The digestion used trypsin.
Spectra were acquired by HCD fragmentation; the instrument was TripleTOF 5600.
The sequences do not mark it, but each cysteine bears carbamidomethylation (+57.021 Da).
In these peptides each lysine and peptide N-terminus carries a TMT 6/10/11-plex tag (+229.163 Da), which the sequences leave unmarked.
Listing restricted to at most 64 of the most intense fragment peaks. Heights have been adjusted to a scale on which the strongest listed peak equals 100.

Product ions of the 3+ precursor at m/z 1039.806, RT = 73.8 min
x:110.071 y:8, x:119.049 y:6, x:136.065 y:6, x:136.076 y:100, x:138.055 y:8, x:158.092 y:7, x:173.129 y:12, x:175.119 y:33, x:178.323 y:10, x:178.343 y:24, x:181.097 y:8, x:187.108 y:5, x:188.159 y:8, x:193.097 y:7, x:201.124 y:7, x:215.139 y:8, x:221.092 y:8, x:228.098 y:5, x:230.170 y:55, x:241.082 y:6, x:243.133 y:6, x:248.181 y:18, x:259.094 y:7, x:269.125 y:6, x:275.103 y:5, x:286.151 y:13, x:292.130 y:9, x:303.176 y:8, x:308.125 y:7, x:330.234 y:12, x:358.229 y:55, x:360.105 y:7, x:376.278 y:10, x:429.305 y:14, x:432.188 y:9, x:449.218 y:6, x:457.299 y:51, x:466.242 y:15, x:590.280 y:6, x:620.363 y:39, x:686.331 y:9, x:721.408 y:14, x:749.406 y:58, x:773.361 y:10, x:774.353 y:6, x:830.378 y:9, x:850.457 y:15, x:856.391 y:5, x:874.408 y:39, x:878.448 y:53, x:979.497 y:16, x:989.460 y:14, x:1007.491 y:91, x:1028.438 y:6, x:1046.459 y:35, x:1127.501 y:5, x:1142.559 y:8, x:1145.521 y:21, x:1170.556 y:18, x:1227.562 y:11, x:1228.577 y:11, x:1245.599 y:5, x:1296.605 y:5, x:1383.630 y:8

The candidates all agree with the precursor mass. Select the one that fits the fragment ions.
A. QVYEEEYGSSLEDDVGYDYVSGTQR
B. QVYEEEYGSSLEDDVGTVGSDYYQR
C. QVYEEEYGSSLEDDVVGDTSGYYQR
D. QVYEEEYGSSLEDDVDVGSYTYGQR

C fits best. Series b and y, matched ions: 11 for A, 12 for B, 15 for C and 12 for D.

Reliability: very high, 99%
What each peak is: 136.076 -> imm(Y) | 158.092 -> y1-NH3+ | 173.129 -> int SL-CO | 175.119 -> y1+ | 193.097 -> int YG-CO | 201.124 -> int SL | 215.139 -> int LE-CO | 221.092 -> int YG | 230.170 -> intact tag | 241.082 -> int EE-H2O | 243.133 -> int LE | 259.094 -> int EE | 286.151 -> y2-NH3+ | 292.130 -> int YQ | 303.176 -> y2+ | 308.125 -> int YGS | 330.234 -> a1+ | 358.229 -> b1+ | 360.105 -> int EDD | 429.305 -> a2+ | 449.218 -> y3-NH3+ | 457.299 -> b2+ | 466.242 -> y3+ | 620.363 -> b3+ | 686.331 -> y5+ | 721.408 -> a4+ | 749.406 -> b4+ | 773.361 -> y6+ | 850.457 -> a5+ | 856.391 -> y7-H2O+ | 874.408 -> y7+ | 878.448 -> b5+ | 979.497 -> a6+ | 1007.491 -> b6+ | 1028.438 -> y9-H2O+ | 1046.459 -> y9+ | 1142.559 -> a7+ | 1145.521 -> y10+ | 1170.556 -> b7+ | 1296.605 -> b9-H2O+ | 1383.630 -> b10-H2O+